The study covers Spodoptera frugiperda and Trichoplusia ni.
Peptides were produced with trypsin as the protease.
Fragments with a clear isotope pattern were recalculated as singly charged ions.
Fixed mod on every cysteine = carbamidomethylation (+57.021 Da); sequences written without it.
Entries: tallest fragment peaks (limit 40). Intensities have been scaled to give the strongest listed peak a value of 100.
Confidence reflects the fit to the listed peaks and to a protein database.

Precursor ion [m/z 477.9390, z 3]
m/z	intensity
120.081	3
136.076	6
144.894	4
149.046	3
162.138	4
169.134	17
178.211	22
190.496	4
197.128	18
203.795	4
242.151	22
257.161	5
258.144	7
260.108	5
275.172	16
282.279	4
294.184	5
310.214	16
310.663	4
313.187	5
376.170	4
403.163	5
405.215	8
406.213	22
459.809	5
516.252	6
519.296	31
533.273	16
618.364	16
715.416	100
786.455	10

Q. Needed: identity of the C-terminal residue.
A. K, lysine.

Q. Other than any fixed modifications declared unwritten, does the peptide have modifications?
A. No modifications to list.

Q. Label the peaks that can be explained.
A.
136.076  imm(Y)
169.134  internal PV-CO
197.128  internal PV
242.151  b(3)
257.161  y(2)-H2O
258.144  y(2)-NH3
260.108  internal MQ
275.172  y(2)
310.214  internal PVL
313.187  internal ALQ
405.215  internal LQY
406.213  y(3)
519.296  y(4)
533.273  b(5)
618.364  y(5)
715.416  y(6)
786.455  y(7)

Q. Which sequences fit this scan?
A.
#1 GALQYLAPVLMQK - almost certain, 99%

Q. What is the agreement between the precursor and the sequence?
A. m/z (calc) = 477.9391; error = -0.3 ppm.

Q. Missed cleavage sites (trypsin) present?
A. Zero missed sites.